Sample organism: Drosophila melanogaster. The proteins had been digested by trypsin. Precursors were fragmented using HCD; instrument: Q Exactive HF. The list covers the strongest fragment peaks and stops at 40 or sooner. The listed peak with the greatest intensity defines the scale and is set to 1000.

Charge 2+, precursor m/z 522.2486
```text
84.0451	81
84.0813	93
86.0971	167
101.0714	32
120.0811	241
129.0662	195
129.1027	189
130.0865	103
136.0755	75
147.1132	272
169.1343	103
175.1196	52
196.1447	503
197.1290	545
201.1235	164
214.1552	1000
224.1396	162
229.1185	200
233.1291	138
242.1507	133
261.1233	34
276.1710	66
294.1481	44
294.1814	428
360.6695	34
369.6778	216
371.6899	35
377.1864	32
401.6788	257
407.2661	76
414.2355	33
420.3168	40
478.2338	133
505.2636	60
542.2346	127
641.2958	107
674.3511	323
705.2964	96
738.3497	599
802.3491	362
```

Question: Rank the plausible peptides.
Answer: QIPYTM(+15.99)M(+15.99)K
Conf.: confident, 99%

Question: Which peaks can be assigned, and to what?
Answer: y1 147.1132, y2 294.1481, y4 542.2346, y5 705.2964, y6 802.3491, y6^2 401.6788, b2 242.1507, y1-H2O 129.1027, y1-NH3 130.0865, y3-CH4SO 377.1864, y4-CH4SO 478.2338, y5-CH4SO 641.2958, y6-CH4SO 738.3497, y6-CH4SO^2 369.6778, b2-H2O 224.1396, a1 101.0714, a2 214.1552, imm Q-NH3 84.0451, imm K-NH3 84.0813, imm L/I 86.0971, imm Y 136.0755

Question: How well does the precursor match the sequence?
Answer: The calculated m/z comes out at 522.2486, for an error of -0.1 ppm.

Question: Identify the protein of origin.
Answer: Phosphate carrier protein, mitochondrial (Mpcp1, Q7JUS9), residues 237 to 244 (shared; other genes: 1).

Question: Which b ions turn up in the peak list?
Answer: b2.